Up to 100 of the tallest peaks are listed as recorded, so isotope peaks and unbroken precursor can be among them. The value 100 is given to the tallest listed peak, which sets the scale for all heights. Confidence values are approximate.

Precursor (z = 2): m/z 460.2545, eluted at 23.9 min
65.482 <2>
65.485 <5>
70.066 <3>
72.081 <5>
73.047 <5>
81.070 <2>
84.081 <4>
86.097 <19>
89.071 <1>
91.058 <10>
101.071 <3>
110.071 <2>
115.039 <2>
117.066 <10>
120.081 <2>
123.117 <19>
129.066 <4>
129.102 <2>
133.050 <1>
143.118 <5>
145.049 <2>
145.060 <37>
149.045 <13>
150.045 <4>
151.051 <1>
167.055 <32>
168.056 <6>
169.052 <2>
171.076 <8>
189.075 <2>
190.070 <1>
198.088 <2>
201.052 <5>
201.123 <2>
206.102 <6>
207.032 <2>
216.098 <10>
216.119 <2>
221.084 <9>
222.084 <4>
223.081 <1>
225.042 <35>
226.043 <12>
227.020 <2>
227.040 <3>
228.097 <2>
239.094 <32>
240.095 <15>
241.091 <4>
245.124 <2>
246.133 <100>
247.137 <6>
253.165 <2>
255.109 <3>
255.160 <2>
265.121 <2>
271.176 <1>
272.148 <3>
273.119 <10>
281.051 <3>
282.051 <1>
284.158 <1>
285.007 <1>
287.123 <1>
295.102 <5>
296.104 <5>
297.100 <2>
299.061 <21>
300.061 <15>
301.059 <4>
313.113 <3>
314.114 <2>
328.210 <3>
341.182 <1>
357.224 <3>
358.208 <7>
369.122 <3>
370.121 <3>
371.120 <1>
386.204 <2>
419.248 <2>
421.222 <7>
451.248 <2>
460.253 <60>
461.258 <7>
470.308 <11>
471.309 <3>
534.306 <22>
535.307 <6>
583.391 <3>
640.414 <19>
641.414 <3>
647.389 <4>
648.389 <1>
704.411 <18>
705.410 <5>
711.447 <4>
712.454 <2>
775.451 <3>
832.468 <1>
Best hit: SGAGILRM(ox)V [confident, 99%]
Mods: oxidation on M8; Elemental formula: C38H70N12O12S; Precursor mass error: -1.3 ppm; Explained intensity: 37%; Backbone bonds with an ion: 7 of 8; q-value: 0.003; Source protein: Sorting nexin-2 (SNX2, O60749); Protein's organism: Homo sapiens
Matched peaks: y2 +M(ox)V = 265.121; y3 +R = 421.222; y4 +L = 534.306; y5 +I = 647.389; y6 +G = 704.411; y7 +A = 775.451; y8 +G = 832.468; b2 +SG = 145.060; b3 +A = 216.098; b4 +G = 273.119; b5 +I = 386.204; y2-CH4SO = 201.123; y3-CH4SO = 357.224; y4-CH4SO = 470.308; y5-CH4SO = 583.391; y6-CH4SO = 640.414; y7-CH4SO = 711.447; b3-H2O = 198.088; b4-H2O = 255.109; a2 = 117.066; a4 = 245.124; a5 = 358.208; precursor-H2O++ = 451.248; precursor++ = 460.253; immonium V = 72.081; immonium L/I = 86.097; y4-CH4SO isotope = 471.309; y4 isotope = 535.307; y6-CH4SO isotope = 641.414; y5 isotope = 648.389; y6 isotope = 705.410; y7-CH4SO isotope = 712.454

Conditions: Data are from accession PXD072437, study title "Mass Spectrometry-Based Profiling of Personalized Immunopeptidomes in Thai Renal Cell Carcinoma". Source species: Homo sapiens. Conditions of this sample: material: kidney tumour tissue; clinical group: renal cell carcinoma; extract: HLA class I immunopeptides (W6/32 immunoprecipitation); fraction: 5. The samples were not digested with a protease. Which instrument? Q Exactive HF.